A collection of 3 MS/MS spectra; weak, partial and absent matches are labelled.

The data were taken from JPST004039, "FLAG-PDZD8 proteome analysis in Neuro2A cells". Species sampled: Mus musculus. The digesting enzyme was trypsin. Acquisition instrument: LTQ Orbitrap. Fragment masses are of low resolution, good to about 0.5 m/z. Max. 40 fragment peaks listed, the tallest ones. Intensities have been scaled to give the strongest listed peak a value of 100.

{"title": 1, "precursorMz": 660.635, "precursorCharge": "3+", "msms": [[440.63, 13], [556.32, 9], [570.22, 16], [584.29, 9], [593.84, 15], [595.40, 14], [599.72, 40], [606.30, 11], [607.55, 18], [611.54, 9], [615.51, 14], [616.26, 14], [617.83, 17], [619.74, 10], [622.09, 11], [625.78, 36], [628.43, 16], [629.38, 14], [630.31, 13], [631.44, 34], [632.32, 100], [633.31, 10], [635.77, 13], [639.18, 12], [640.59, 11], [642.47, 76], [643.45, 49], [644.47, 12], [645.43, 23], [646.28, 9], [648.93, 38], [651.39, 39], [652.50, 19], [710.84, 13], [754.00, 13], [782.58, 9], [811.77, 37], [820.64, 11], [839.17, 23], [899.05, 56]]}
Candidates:
- SPC(+71.04)DSGYSYETIEKTTK | low, 40%
- something else | low, 60%
Peak annotations: y_5 at 606.30 | b_11++ at 631.44 | y_13++ at 754.00 | y_14++ at 811.77 | y_7 at 820.64

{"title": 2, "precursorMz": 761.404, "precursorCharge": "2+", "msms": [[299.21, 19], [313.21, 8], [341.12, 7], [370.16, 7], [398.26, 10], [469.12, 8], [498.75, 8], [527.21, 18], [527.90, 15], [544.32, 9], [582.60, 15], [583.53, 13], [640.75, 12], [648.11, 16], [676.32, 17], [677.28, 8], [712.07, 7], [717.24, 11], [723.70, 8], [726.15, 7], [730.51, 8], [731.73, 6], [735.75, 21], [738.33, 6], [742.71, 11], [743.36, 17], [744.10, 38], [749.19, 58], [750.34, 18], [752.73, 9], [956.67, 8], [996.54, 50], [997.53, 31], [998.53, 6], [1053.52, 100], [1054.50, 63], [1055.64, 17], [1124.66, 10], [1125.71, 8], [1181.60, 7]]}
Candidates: unknown

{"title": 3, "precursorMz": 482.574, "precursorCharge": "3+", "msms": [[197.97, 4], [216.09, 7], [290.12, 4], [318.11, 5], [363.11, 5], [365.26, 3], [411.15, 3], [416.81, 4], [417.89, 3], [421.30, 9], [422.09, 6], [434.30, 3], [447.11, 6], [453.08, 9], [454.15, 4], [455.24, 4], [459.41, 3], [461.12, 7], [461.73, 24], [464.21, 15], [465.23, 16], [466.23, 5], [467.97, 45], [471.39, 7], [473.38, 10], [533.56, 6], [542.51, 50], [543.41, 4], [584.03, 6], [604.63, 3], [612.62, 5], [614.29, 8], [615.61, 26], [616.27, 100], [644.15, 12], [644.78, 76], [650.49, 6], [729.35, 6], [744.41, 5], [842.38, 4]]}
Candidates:
- (+57.02)-TGFLKIDEYM(+15.99)R | fairly high, 85%
- something else | very low, 15%
Bonds covered: 6 of 10
Peak annotations: b_2 at 216.09 | b_3 at 363.11 | y_5++ at 365.26 | b_7++ at 416.81 | y_8++ at 542.51 | y_4 at 614.29 | y_9++ at 616.27 | y_10++ at 644.78 | y_5 at 729.35 | y_6 at 842.38